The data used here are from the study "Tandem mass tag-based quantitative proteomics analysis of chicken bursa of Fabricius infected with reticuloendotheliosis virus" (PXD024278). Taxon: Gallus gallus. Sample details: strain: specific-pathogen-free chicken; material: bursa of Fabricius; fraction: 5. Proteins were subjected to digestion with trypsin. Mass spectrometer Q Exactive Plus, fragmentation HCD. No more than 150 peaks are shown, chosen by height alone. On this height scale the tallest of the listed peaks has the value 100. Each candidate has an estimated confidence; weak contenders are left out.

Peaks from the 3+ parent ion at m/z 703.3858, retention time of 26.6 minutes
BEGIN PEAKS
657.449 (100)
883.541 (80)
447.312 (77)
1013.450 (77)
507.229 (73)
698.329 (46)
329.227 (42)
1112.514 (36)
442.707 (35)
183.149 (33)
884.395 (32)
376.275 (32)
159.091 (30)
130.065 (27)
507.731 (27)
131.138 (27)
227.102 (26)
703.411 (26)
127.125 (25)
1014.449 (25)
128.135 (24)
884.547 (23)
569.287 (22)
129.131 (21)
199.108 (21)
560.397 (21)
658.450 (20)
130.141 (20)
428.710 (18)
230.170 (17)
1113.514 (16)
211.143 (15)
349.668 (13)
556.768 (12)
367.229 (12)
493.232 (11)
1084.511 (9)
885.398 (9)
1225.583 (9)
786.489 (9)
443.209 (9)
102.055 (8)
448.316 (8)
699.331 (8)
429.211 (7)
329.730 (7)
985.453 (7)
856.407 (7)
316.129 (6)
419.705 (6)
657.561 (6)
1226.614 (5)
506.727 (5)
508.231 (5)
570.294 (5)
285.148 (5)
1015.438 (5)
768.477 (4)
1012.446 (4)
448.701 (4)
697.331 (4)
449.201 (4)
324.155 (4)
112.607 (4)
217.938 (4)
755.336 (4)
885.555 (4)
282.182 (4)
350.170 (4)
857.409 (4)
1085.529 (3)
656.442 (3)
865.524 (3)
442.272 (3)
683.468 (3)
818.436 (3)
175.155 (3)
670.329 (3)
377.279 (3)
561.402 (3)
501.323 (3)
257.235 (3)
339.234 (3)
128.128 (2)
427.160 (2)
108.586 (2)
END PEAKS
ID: [TMT6plex]-HSDEWEVIPEPIAK[TMT6plex] (confidence 0.99)
Share of listed intensity explained: 83%
Backbone bonds with an ion: 12 of 13
From protein: Deoxycytidine kinase 2 (DCK2, Q5ZJM7)
Species: Gallus gallus
Neutral mass: 2107.136 Da
Peak identities:
657.449	y4
883.541	y6
447.312	y2
1013.450	b6
507.229	b6(2+)
698.329	b4
329.227	y4(2+)
1112.514	b7
442.707	b5(2+)
183.149	int. IP-CO
376.275	y1
159.091	imm. W
507.731	b6(2+) iso1
131.138	tag reporter
227.102	int. PE
127.125	tag reporter
1014.449	b6 iso1
128.135	tag reporter
884.547	y6 iso1
569.287	b3
129.131	tag reporter
199.108	int. PE-CO
560.397	y3
658.450	y4 iso1
130.141	tag reporter
230.170	tag ion
1113.514	b7 iso1
211.143	int. IP
349.668	b4(2+)
556.768	b7(2+)
367.229	b1
786.489	y5
443.209	b5(2+) iso1
102.055	imm. E
448.316	y2 iso1
699.331	b4 iso1
329.730	y4(2+) iso1
985.453	a6
316.129	int. EW
508.231	b6(2+) iso2
570.294	b3 iso1
285.148	b3(2+)
768.477	y5-H2O
324.155	int. PEP
885.555	y6 iso2
282.182	int. PIA
350.170	b4(2+) iso1
865.524	y6-H2O
442.272	y6(2+)
377.279	y1 iso1
561.402	y3 iso1
339.234	a1
128.128	tag reporter